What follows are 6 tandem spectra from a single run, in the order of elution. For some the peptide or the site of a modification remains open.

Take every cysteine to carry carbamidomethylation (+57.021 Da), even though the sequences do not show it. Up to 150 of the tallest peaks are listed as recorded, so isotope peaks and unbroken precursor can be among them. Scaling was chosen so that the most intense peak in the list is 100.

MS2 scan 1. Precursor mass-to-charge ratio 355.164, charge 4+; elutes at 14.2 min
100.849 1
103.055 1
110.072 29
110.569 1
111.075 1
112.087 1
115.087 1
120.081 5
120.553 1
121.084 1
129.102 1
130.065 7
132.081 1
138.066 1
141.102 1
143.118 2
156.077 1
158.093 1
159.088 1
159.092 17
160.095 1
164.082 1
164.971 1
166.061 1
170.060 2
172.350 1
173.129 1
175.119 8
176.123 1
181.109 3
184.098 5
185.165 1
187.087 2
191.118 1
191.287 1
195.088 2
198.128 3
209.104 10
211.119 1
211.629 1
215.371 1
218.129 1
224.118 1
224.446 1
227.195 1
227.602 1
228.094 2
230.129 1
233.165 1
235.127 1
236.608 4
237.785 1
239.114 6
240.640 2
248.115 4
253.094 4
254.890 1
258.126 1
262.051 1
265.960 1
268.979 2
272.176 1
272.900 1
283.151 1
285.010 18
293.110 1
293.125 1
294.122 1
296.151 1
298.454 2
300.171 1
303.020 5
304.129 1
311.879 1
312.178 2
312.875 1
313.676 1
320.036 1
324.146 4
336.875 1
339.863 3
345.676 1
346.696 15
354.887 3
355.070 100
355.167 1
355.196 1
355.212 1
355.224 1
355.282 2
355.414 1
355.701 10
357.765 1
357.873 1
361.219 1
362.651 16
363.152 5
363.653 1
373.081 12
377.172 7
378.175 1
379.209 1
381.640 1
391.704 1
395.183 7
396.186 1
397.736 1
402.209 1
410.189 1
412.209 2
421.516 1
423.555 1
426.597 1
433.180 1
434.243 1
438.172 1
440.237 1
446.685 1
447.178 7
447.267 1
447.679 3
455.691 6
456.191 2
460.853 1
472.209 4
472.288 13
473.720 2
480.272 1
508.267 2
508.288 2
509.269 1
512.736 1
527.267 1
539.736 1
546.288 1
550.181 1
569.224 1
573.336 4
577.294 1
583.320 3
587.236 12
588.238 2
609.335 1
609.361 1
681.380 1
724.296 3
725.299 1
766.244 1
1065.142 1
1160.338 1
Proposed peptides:
1. HAWIWHDCHR [99%]
Molecular formula: C64H84N22O14S
Calculated monoisotopic mass: 1416.6258 Da
Protein: Lysyl oxidase homolog 2 (LOXL2, Q9Y4K0)
Taxon: Homo sapiens
Labelled peaks: {"110.072": "imm(H)", "111.075": "imm(H) iso1", "112.087": "imm(R-NH3)", "158.093": "y1-NH3", "159.092": "imm(W)", "160.095": "imm(W) iso1", "175.119": "y1", "176.123": "y1 iso1", "181.109": "a2", "209.104": "b2", "228.094": "y3-NH3++", "230.129": "int AW-CO", "236.608": "y3++", "253.094": "int HD", "258.126": "int AW", "272.176": "int WI-CO", "294.122": "y4++", "296.151": "int WH-CO", "300.171": "int WI", "304.129": "y6+++", "312.178": "y2", "324.146": "int WH", "362.651": "y5++", "363.152": "y5++ iso1", "363.653": "y5++ iso2", "377.172": "b3-H2O", "378.175": "b3-H2O iso1", "395.183": "b3", "396.186": "b3 iso1", "446.685": "y6-H2O++", "447.178": "y6-NH3++", "447.679": "y6-NH3++ iso1", "455.691": "y6++", "456.191": "y6++ iso1", "472.209": "y3", "473.720": "b7++", "480.272": "a4", "508.267": "b4", "509.269": "b4 iso1", "550.181": "int HDCH", "569.224": "y4-H2O", "587.236": "y4", "588.238": "y4 iso1", "724.296": "y5", "725.299": "y5 iso1"}

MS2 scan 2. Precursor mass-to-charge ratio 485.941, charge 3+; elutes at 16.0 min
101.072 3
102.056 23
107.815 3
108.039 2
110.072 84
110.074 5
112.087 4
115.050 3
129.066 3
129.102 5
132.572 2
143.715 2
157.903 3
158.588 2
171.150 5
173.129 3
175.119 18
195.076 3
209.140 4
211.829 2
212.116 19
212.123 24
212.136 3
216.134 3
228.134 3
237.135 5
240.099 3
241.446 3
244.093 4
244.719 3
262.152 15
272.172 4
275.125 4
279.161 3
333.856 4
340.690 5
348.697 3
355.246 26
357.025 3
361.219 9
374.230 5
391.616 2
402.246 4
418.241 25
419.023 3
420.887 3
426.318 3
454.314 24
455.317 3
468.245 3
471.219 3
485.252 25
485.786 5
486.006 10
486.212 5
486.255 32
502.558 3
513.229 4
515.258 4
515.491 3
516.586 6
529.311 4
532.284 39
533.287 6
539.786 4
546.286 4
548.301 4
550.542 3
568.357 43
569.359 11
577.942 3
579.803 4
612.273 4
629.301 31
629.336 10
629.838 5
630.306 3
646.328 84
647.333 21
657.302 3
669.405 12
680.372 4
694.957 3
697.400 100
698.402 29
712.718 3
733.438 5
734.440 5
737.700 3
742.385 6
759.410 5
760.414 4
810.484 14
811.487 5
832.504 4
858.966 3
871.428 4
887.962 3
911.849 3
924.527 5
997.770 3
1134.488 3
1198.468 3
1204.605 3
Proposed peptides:
1. RVVVNELNNGVSR [99%]
Molecular formula: C60H106N22O20
Calculated monoisotopic mass: 1454.7954 Da
Protein: Bromodomain and WD repeat-containing protein 3 (BRWD3, Q6RI45)
Taxon: Homo sapiens
Labelled peaks: {"102.056": "imm(E)", "112.087": "imm(R-NH3)", "175.119": "y1", "228.134": "int LN", "244.093": "int NE", "262.152": "y2", "340.690": "b6-NH3++", "355.246": "b3", "361.219": "y3", "418.241": "y4", "426.318": "a4", "454.314": "b4", "455.317": "b4 iso1", "471.219": "int NELN", "515.258": "y5-NH3", "532.284": "y5", "533.287": "y5 iso1", "539.786": "b10-NH3++", "548.301": "b10++", "568.357": "b5", "569.359": "b5 iso1", "629.301": "y6-NH3", "630.306": "y6-NH3 iso1", "646.328": "y6", "647.333": "y6 iso1", "669.405": "a6", "680.372": "b6-NH3", "697.400": "b6", "698.402": "b6 iso1", "742.385": "y7-NH3", "759.410": "y7", "760.414": "y7 iso1", "810.484": "b7", "811.487": "b7 iso1", "871.428": "y8-NH3", "924.527": "b8"}

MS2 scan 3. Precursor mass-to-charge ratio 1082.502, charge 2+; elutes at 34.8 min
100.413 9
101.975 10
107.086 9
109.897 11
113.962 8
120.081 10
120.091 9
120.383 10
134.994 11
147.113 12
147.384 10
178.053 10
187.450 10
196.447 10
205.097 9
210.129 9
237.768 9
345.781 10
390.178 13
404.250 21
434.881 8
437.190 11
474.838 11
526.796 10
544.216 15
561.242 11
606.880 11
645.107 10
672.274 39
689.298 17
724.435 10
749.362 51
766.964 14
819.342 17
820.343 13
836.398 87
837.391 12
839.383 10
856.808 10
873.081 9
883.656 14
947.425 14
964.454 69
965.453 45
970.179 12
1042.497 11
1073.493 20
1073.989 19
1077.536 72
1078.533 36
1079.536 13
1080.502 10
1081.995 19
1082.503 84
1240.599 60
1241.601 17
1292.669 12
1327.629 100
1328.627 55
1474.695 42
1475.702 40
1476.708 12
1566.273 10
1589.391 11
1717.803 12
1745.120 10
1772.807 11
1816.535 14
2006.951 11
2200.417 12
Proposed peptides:
1. FGGQGNQFSYIQSGCQSGIK at M+1 [90%]
Molecular formula: C93H139N27O31S
Calculated monoisotopic mass: 2161.9851 Da
Protein: Filaggrin-2 (FLG2, Q5D862)
Taxon: Homo sapiens
Labelled peaks: {"120.081": "imm(F)", "147.113": "y1", "205.097": "b2", "390.178": "b4", "404.250": "y4", "544.216": "b6-NH3", "561.242": "b6", "672.274": "b7-NH3", "689.298": "b7", "749.362": "y7", "819.342": "b8-NH3", "820.343": "b8-NH3 iso1", "836.398": "y8", "947.425": "y9-NH3", "964.454": "y9", "965.453": "y9 iso1", "1073.493": "parent-NH3++", "1073.989": "parent-NH3++ iso1", "1077.536": "y10", "1078.533": "y10 iso1", "1079.536": "y10 iso2", "1081.995": "parent++", "1082.503": "parent++ iso1", "1240.599": "y11", "1241.601": "y11 iso1", "1474.695": "y13", "1475.702": "y13 iso1", "1476.708": "y13 iso2"}

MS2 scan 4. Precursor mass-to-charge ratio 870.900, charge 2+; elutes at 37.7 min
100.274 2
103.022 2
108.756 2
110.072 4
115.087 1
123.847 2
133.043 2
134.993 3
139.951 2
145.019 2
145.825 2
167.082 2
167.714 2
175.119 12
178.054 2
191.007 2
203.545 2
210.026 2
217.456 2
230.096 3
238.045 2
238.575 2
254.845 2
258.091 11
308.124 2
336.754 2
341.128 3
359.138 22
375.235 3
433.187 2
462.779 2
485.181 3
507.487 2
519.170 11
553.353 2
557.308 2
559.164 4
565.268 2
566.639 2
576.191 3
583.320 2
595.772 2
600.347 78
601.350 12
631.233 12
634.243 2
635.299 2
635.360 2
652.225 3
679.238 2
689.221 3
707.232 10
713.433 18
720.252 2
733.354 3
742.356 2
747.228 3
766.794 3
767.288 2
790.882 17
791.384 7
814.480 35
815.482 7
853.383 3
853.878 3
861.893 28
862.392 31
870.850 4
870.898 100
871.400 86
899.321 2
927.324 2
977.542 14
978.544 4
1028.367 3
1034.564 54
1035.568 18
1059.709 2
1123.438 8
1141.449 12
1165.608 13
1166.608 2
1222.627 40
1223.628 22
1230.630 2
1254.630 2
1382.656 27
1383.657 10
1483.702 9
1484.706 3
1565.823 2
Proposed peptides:
1. CPTCGMGYTLPQSLR [99%]
Molecular formula: C72H117N21O23S3
Calculated monoisotopic mass: 1739.7793 Da
Protein: Zinc finger protein 408 (ZNF408, Q9H9D4)
Taxon: Homo sapiens
Labelled peaks: {"133.043": "a1", "175.119": "y1", "230.096": "a2", "258.091": "b2", "341.128": "b3-H2O", "359.138": "b3", "375.235": "y3", "519.170": "b4", "576.191": "b5", "583.320": "y5-NH3", "600.347": "y5", "601.350": "y5 iso1", "679.238": "a6", "689.221": "b6-H2O", "707.232": "b6", "713.433": "y6", "733.354": "y13-H2O++", "742.356": "y13++", "790.882": "y14++", "791.384": "y14++ iso1", "814.480": "y7", "815.482": "y7 iso1", "861.893": "parent-H2O++", "862.392": "parent-H2O++ iso1", "870.898": "parent++", "871.400": "parent++ iso1", "899.321": "a8", "927.324": "b8", "977.542": "y8", "978.544": "y8 iso1", "1028.367": "b9", "1034.564": "y9", "1035.568": "y9 iso1", "1123.438": "b10-H2O", "1141.449": "b10", "1165.608": "y10", "1166.608": "y10 iso1", "1222.627": "y11", "1223.628": "y11 iso1", "1382.656": "y12", "1383.657": "y12 iso1", "1483.702": "y13", "1484.706": "y13 iso1"}

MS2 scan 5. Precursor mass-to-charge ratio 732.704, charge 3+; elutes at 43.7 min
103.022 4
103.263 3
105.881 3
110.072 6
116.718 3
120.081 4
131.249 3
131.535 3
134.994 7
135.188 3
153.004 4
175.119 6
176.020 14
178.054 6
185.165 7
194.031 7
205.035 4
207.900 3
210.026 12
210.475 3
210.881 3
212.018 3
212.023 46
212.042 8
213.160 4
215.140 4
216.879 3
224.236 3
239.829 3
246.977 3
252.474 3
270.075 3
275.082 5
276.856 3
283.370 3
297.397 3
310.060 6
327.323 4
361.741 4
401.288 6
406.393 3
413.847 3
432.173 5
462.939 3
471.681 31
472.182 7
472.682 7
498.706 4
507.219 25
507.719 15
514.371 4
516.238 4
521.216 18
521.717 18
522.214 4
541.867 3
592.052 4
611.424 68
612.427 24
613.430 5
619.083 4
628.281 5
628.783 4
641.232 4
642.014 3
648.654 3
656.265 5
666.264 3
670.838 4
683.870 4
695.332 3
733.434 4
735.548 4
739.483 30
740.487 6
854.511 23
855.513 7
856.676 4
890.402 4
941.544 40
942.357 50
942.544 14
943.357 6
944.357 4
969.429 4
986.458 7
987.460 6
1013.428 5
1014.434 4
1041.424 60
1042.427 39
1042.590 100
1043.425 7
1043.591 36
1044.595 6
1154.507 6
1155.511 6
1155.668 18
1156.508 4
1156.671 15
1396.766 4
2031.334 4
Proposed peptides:
1. CNLHMN[Deamidated]GNVITSDQPILLR [75%]
2. CNLHMNGN[Deamidated]VITSDQPILLR [20%]
Protein: Polymerase delta-interacting protein 3 (POLDIP3, Q9BY77)
Taxon: Homo sapiens
Labelled peaks for the first candidate: {"110.072": "imm(H)", "175.119": "y1", "185.165": "int VI-CO", "213.160": "int VI", "215.140": "int IT", "275.082": "b2", "401.288": "y3", "432.173": "int TSDQ", "471.681": "b8++", "472.182": "b8++ iso1", "472.682": "b8++ iso2", "507.219": "b4-H2O", "514.371": "y4", "521.216": "b9++", "521.717": "b9++ iso1", "522.214": "b9++ iso2", "611.424": "y5", "612.427": "y5 iso1", "613.430": "y5 iso2", "628.281": "b11++", "628.783": "b11++ iso1", "656.265": "b5", "739.483": "y6", "740.487": "y6 iso1", "854.511": "y7", "855.513": "y7 iso1", "941.544": "y8", "942.357": "b8", "942.544": "y8 iso1", "943.357": "b8 iso1", "944.357": "b8 iso2", "1013.428": "a9", "1014.434": "a9 iso1", "1041.424": "b9", "1042.427": "b9 iso1", "1042.590": "y9", "1043.425": "b9 iso2", "1043.591": "y9 iso1", "1044.595": "y9 iso2", "1154.507": "b10", "1155.511": "b10 iso1", "1155.668": "y10", "1156.508": "b10 iso2", "1156.671": "y10 iso1"}

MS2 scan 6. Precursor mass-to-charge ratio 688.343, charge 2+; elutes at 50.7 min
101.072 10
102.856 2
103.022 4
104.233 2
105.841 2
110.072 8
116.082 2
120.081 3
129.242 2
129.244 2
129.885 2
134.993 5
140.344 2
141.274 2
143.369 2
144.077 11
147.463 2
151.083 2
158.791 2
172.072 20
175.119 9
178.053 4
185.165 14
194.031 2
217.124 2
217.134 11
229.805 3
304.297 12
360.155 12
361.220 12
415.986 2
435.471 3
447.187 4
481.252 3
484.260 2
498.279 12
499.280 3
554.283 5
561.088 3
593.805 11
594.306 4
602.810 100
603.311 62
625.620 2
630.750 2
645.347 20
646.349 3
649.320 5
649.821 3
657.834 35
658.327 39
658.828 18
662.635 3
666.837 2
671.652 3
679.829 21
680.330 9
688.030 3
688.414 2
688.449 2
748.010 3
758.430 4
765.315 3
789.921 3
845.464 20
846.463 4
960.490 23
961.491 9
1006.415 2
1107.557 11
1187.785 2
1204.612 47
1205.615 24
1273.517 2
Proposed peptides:
1. [Carbamyl]-QPFDSIFHSVR [99%]
Molecular formula: C62H90N18O18
Calculated monoisotopic mass: 1374.6680 Da
Protein: E3 ubiquitin-protein ligase Topors (TOPORS, Q9NS56)
Taxon: Homo sapiens
Labelled peaks: {"101.072": "imm(Q)", "110.072": "imm(H)", "120.081": "imm(F)", "144.077": "a1", "172.072": "b1", "175.119": "y1", "360.155": "int PFD", "361.220": "y3", "447.187": "int PFDS", "481.252": "y4-NH3", "498.279": "y4", "499.280": "y4 iso1", "554.283": "y9++", "593.805": "y10-H2O++", "594.306": "y10-H2O++ iso1", "602.810": "y10++", "603.311": "y10++ iso1", "645.347": "y5", "646.349": "y5 iso1", "679.829": "parent-NH3++", "680.330": "parent-NH3++ iso1", "758.430": "y6", "845.464": "y7", "846.463": "y7 iso1", "960.490": "y8", "961.491": "y8 iso1", "1107.557": "y9", "1204.612": "y10", "1205.615": "y10 iso1"}

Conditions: Material from Homo sapiens was analysed. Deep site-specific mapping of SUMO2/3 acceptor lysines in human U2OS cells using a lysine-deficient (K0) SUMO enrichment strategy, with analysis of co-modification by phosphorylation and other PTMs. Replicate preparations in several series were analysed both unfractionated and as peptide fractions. Conditions of this sample: strain: U2OS; material: cells; method: Q Exactive HF; fraction: F5. Proteins were cut into peptides with trypsin. Fragmentation was done with HCD.